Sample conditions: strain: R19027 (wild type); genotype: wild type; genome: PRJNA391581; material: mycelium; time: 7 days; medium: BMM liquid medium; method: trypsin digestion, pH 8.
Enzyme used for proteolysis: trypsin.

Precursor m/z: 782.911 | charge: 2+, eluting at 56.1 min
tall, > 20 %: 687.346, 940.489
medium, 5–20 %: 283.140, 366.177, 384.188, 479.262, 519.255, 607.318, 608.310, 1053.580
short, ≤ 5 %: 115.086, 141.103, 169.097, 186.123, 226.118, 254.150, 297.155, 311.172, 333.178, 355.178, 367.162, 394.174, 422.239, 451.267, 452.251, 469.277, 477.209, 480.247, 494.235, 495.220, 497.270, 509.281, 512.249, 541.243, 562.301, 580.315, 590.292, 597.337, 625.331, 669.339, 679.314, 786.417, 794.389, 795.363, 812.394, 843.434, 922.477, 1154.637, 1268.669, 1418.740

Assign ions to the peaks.
internal AP-CO: 141.103
internal AP: 169.097
b3: 226.118
internal PGV: 254.150
internal PAN: 283.140
b4: 297.155
y3: 333.178
internal PAW: 355.178
internal PANT: 384.188
b5-NH3: 394.174
internal PGVPA: 422.239
b6-H2O: 494.235
b6-NH3: 495.220
internal PANTI: 497.270
b6: 512.249
y4: 519.255
internal PAWGE: 541.243
y5: 590.292
a7: 597.337
b7-H2O: 607.318
b7-NH3: 608.310
b7: 625.331
y6-H2O: 669.339
y6: 687.346
y7: 786.417
y8: 843.434
y9-H2O: 922.477
y9: 940.489
y10: 1053.580
y11: 1154.637
y12: 1268.669
y14-H2O: 1418.740

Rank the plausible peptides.
GAPANTIPGVPAWGEK (99%)

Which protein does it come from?
Uncharacterized protein (SMACR_05305, A0A8S8ZWL5), residues 215 to 230.

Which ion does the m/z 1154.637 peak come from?
That peak, m/z 1154.637, is y11: the last 11 residues (TIPGVPAWGEK), charge 1+.

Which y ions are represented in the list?
y3, y4, y5, y6, y7, y8, y9, y10, y11 and y12.

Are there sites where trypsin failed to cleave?
No site was missed.